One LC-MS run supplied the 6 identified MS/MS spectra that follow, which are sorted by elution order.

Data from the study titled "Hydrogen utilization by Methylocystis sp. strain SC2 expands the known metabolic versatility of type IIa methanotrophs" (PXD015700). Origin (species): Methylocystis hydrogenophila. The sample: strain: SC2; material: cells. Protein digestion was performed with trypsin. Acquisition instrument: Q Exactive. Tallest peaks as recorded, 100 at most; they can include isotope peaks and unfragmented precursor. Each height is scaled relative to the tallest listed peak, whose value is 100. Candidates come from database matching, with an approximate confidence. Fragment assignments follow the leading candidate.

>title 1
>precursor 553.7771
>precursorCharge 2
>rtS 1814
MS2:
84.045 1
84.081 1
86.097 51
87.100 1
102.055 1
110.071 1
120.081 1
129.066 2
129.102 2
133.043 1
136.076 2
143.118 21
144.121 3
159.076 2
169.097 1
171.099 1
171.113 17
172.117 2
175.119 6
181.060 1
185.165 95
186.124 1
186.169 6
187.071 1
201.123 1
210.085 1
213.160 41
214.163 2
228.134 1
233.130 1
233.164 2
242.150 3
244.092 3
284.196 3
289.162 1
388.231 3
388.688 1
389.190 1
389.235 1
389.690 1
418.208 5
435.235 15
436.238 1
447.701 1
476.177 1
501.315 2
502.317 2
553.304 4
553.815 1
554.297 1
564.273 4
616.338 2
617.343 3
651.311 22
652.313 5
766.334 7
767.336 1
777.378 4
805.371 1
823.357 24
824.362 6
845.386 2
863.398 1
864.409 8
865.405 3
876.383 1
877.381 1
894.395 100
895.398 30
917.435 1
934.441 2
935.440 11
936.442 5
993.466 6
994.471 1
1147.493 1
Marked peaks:
ion	m/z
imm. E-H2O	84.045
imm. L/I	86.097
imm. L/I M+1	87.100
imm. E	102.055
int(AG)	129.066
imm. Y	136.076
int(VA-CO)	143.118
int(VA-CO) M+1	144.121
int(VA)	171.113
int(VA) M+1	172.117
y1	175.119
a2	185.165
a2 M+1	186.169
b2	213.160
b2 M+1	214.163
int(VAG)	228.134
int(AGD)	244.092
b3	284.196
y3-NH3	418.208
y3	435.235
y3 M+1	436.238
y8^2	447.701
y4	564.273
y5	651.311
y5 M+1	652.313
y6	766.334
y6 M+1	767.336
y7	823.357
y7 M+1	824.362
y8-H2O	876.383
y8	894.395
y8 M+1	895.398
y9	993.466
y9 M+1	994.471
ID: LVAGDSEPYR
Reliability: 99%

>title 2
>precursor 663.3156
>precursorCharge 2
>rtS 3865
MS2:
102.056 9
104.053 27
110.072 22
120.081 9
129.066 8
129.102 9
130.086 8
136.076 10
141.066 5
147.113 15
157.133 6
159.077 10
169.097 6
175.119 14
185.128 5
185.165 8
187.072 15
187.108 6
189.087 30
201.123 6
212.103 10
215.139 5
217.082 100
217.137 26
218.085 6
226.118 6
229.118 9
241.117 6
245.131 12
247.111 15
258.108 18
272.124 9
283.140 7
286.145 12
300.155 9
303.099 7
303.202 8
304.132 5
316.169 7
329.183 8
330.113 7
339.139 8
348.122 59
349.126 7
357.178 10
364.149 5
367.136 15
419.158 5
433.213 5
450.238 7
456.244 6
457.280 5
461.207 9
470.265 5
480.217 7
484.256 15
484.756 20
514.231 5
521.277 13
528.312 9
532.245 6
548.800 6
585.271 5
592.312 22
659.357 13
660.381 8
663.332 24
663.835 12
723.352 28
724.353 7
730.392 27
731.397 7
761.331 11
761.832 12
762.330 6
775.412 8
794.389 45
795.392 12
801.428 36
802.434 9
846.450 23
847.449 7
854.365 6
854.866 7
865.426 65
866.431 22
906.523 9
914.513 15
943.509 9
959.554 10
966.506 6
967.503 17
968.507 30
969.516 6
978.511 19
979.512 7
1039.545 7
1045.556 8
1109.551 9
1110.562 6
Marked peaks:
ion	m/z
imm. E	102.056
imm. M	104.053
y1-H2O	129.102
y1-NH3	130.086
y1	147.113
a2	189.087
b2	217.082
b2 M+1	218.085
y3	303.202
int(M(ox)GV)	304.132
int(MLA)	316.169
b3-H2O	330.113
b3	348.122
b3 M+1	349.126
y9^2	433.213
y4	450.238
y5-CH4SO	457.280
b4	461.207
b5-H2O	514.231
y5	521.277
y6-CH4SO	528.312
b5	532.245
b6-H2O	585.271
y6	592.312
y7-CH4SO	659.357
y7	723.352
y7 M+1	724.353
y8-CH4SO	730.392
y8-CH4SO M+1	731.397
y8	794.389
y8 M+1	795.392
y9-CH4SO	801.428
y9-CH4SO M+1	802.434
y9	865.426
y9 M+1	866.431
y10-CH4SO	914.513
y10	978.511
y10 M+1	979.512
y11-CH4SO	1045.556
y11	1109.551
y11 M+1	1110.562
ID: SEMLAAMAAM(ox)GVK
Reliability: 99%

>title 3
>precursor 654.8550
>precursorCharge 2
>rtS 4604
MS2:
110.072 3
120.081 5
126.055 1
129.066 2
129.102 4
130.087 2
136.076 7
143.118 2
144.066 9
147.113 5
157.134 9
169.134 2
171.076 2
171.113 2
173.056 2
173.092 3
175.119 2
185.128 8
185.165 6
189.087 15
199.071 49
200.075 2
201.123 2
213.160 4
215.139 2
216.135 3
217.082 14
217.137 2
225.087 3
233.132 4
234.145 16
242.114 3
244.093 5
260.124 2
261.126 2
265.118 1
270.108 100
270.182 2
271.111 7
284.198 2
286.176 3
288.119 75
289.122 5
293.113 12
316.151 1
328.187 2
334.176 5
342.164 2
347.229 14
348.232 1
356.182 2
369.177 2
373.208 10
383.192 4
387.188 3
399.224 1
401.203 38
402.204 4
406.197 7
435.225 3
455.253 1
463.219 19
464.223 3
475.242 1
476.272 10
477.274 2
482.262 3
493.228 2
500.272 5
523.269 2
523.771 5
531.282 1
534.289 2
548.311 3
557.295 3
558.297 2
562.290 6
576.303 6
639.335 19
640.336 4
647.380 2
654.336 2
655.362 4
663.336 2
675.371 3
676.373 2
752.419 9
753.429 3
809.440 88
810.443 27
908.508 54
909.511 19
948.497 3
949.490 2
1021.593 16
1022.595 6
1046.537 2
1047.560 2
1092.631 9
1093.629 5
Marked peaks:
ion	m/z
y1-H2O	129.102
y1-NH3	130.087
imm. Y	136.076
int(GI-CO)	143.118
y1	147.113
int(AL-CO)	157.134
int(GI)	171.113
int(TA)	173.092
int(AL)	185.128
int(LV-CO)	185.165
a2	189.087
b2-H2O	199.071
b2-H2O M+1	200.075
int(IS)	201.123
int(LV)	213.160
y2-H2O	216.135
b2	217.082
y2	234.145
a3	260.124
int(YE-CO)	265.118
b3-H2O	270.108
int(LVG)	270.182
b3-H2O M+1	271.111
int(ALV)	284.198
int(TAL)	286.176
b3	288.119
b3 M+1	289.122
int(YE)	293.113
int(GIY)	334.176
y3	347.229
y3 M+1	348.232
a4	373.208
b4-H2O	383.192
b4	401.203
b4 M+1	402.204
int(IYE)	406.197
int(GIYE)	463.219
int(GIYE) M+1	464.223
y4	476.272
y4 M+1	477.274
b5-H2O	482.262
int(YEIS)	493.228
b5	500.272
b6	557.295
y5	639.335
y5 M+1	640.336
y6	752.419
y6 M+1	753.429
y7	809.440
y7 M+1	810.443
y8	908.508
y8 M+1	909.511
y9	1021.593
y9 M+1	1022.595
y10	1092.631
y10 M+1	1093.629
ID: DTALVGIYEISK
Reliability: 99%

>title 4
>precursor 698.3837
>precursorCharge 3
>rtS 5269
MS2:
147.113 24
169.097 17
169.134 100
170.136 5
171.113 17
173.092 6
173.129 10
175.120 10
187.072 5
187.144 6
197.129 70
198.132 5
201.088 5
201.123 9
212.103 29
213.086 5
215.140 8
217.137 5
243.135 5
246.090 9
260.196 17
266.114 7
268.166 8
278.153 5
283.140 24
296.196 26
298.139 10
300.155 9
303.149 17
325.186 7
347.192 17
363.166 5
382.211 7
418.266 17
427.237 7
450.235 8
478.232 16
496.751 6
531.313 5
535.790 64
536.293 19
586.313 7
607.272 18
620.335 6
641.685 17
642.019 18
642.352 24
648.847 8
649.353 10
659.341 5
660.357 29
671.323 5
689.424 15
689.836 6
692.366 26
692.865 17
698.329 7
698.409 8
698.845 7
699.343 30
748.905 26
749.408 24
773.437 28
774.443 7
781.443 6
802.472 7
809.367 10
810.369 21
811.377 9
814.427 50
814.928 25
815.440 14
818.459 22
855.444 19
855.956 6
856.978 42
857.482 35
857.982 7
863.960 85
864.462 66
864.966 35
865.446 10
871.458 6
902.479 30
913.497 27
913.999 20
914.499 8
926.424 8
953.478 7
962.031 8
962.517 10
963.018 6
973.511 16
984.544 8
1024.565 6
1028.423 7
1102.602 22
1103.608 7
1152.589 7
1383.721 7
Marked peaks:
ion	m/z
y1	147.113
b2	171.113
y4-NH3^2	201.123
y2	260.196
b3	268.166
int(PVV)	296.196
y4	418.266
int(PVVM)	427.237
y12^2	620.335
y19^3	641.685
y19^3 M+1	642.019
y19^3 M+2	642.352
y13^2	648.847
y13^2 M+1	649.353
y7	689.424
y14^2	692.366
y14^2 M+1	692.865
y15^2	748.905
y15^2 M+1	749.408
y16^2	814.427
y16^2 M+1	814.928
y8	818.459
y17-NH3^2	855.444
y17^2	863.960
y17^2 M+1	864.462
y17^2 M+2	864.966
y18^2	913.497
y18^2 M+1	913.999
y18^2 M+2	914.499
y19^2	962.031
y11	1102.602
y11 M+1	1103.608
y14	1383.721
ID: GLPVVMISGHGNIETAVSAIK
Reliability: 99%

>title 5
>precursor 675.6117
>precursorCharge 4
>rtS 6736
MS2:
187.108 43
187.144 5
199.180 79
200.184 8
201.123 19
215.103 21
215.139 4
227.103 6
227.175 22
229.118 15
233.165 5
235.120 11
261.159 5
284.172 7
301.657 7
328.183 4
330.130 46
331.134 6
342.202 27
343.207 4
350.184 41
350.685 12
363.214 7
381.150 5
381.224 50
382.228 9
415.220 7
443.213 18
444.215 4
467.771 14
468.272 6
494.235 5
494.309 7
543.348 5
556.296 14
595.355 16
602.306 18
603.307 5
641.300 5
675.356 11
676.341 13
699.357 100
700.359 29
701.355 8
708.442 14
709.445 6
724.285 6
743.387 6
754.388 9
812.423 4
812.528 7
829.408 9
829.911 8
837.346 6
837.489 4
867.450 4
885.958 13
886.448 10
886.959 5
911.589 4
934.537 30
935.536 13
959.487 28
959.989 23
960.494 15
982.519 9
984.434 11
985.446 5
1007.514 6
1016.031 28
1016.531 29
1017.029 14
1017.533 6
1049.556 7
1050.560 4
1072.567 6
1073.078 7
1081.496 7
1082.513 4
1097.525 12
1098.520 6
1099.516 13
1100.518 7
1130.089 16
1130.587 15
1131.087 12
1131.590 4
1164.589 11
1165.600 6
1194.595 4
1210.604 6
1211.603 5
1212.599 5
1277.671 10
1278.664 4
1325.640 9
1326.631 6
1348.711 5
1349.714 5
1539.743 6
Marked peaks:
ion	m/z
int(DV-CO)	187.108
a2	199.180
a2 M+1	200.184
int(ID-CO)	201.123
int(DV)	215.103
int(PE)	227.103
b2	227.175
int(ID)	229.118
int(LF-CO)	233.165
int(PH)	235.120
int(LF)	261.159
y2	284.172
int(DVD)	330.130
int(DVD) M+1	331.134
b3	342.202
b3 M+1	343.207
y3-H2O	363.214
int(GDHA)	381.150
y3	381.224
y3 M+1	382.228
int(IDVD)	443.213
int(IDVD) M+1	444.215
y8^2	467.771
y8^2 M+1	468.272
y4	494.309
b5	556.296
y5	595.355
y6	708.442
y6 M+1	709.445
y13^2	743.387
y15^2	829.408
y15^2 M+1	829.911
y7	837.489
y16^2	885.958
y8	934.537
y8 M+1	935.536
y17^2	959.487
y17^2 M+1	959.989
y17^2 M+2	960.494
y18-NH3^2	1007.514
y18^2	1016.031
y18^2 M+1	1016.531
y18^2 M+2	1017.029
y18^2 M+3	1017.533
y9	1049.556
y9 M+1	1050.560
y19^2	1072.567
y19^2 M+1	1073.078
y20^2	1130.089
y20^2 M+1	1130.587
y20^2 M+2	1131.087
y20^2 M+3	1131.590
y10	1164.589
y10 M+1	1165.600
y11	1277.671
y11 M+1	1278.664
y12	1348.711
y12 M+1	1349.714
ID: LIDVDILFLGDHAIDDPELTLPHK
Reliability: 99%
Likely also present: LTMLSGEFYGLIPPMAQR (3+, m/z 675.35): b2 215.139, y5 602.306, y6 699.357, b10 1099.516, b11 1212.599

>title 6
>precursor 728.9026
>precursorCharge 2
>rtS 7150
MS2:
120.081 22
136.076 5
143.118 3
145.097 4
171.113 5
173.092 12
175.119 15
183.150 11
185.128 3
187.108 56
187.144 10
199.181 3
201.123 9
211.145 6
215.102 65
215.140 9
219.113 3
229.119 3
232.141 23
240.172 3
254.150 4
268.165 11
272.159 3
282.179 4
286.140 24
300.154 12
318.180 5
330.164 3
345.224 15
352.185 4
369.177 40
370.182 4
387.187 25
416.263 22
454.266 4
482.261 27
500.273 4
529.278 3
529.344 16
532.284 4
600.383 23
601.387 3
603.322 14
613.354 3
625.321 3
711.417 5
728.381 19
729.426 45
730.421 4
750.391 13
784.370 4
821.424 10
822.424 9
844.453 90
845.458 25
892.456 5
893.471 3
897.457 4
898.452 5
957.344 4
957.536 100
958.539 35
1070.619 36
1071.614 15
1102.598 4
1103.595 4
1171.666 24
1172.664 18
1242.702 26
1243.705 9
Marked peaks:
ion	m/z
int(VA-CO)	143.118
int(AT-CO)	145.097
int(VA)	171.113
int(AT)	173.092
y1	175.119
int(AL)	185.128
a2	187.108
int(TL-CO)	187.144
int(LD-CO)	201.123
b2	215.102
int(TL)	215.140
int(LD)	229.119
y2	232.141
int(VAT-H2O)	254.150
int(VAT)	272.159
b3	286.140
y3	345.224
b4-H2O	369.177
b4-H2O M+1	370.182
b4	387.187
y4	416.263
b5-H2O	482.261
b5	500.273
y5	529.344
y6	600.383
y6 M+1	601.387
b6	613.354
y7-H2O	711.417
y8	844.453
y8 M+1	845.458
y9	957.536
y9 M+1	958.539
y10	1070.619
y10 M+1	1071.614
y11	1171.666
y11 M+1	1172.664
y12	1242.702
y12 M+1	1243.705
ID: DVATLLDEALALGR
Reliability: 99%